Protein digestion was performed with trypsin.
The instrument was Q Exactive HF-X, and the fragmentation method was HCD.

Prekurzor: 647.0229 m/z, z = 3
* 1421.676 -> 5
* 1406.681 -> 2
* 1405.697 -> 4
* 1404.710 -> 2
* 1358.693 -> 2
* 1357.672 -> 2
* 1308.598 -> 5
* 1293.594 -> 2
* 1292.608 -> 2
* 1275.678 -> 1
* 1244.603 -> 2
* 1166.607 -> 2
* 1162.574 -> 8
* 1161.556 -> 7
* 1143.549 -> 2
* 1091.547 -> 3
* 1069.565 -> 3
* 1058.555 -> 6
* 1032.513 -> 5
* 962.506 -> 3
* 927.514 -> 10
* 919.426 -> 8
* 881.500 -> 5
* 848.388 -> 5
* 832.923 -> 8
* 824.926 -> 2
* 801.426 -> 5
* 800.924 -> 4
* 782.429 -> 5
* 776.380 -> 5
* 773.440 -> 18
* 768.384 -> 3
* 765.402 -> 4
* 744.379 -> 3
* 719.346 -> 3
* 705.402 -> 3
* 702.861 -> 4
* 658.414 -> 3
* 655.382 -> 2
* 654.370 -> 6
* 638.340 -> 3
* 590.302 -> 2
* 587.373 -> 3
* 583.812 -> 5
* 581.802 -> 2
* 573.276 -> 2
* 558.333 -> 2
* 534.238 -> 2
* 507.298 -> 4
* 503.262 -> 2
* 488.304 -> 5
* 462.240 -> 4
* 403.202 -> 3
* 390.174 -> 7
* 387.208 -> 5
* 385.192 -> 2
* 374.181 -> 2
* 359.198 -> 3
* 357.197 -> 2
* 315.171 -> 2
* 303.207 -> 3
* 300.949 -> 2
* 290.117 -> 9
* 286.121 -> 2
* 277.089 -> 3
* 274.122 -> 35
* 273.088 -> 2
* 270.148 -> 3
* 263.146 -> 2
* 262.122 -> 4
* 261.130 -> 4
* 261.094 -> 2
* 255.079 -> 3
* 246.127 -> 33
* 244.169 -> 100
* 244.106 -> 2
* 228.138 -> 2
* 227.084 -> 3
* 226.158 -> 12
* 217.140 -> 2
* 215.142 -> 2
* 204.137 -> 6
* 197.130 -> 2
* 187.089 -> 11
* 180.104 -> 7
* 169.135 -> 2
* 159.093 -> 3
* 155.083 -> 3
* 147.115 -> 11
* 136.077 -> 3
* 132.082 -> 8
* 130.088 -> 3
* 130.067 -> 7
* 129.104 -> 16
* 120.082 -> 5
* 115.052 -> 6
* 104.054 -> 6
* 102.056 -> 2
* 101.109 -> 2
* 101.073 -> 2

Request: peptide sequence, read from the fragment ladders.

Precursor (3+) at m/z 647.0229: neutral mass 1938.047 Da.

y ladder from the C-terminus, baseline water + proton = 19.018:
y1 147.115: +128.097 = K
y2 204.137: +57.022 = G
y3 303.207: +99.070 = V
y5 507.298: +204.091 = a gap (could be F + G, in either order)
y6 654.370: +147.072 = F
y7 782.429: +128.059 = Q
y8 881.500: +99.071 = V
y10 1069.565: +188.065 = a gap (could be G + M, or S + T, in either order)
y11 1166.607: +97.042 = P
Spacing between the final y ion and MH+: 772.45 = a gap, not read here

b series read N-terminus first; origin at a proton (1.007):
b ion 488.304: +487.297 = a gap, not read here
b ion 587.373: +99.069 = V
b ion 658.414: +71.041 = A
b ion 773.440: +115.026 = D
b ion 927.514: +154.074 = a gap (could be G + P, in either order)
b ion 1058.555: +131.041 = M

Between the cleavages of b 927.514 and y 1069.565, by the precursor mass: 57.02 = G

Together the steps give <487.297>VADPGMVQF<204.091>VGK, with each open stretch written as its mass.

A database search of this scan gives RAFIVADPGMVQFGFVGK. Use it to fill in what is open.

Gap 487.297 -> RAFI (487.291)
Gap 204.091 -> GF (204.090)
Its calculated mass is 1938.019 Da, and the precursor gives 1938.047.

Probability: 0.99
Peak identities:
101.073: immonium Q
101.109: immonium K
104.054: immonium M
120.082: immonium F
129.104: y1-H2O
130.088: y1-NH3
147.115: y1
204.137: y2
303.207: y3
385.192: int(PGMV)
488.304: b4
507.298: y5
583.812: y11 2+
587.373: b5
654.370: y6
658.414: b6
765.402: y7-NH3
773.440: b7
782.429: y7
881.500: y8
927.514: b9
1058.555: b10
1069.565: y10
1166.607: y11
Another precursor seems to contribute: SWLM(ox)ELAEEQFAKDPK/3 at m/z 646.66, with y2 244.169, b2 274.122, y3 359.198, b3 387.208, y5 558.333, y6 705.402, y8 962.506, y9 1091.547, y11 1275.678, y12 1404.710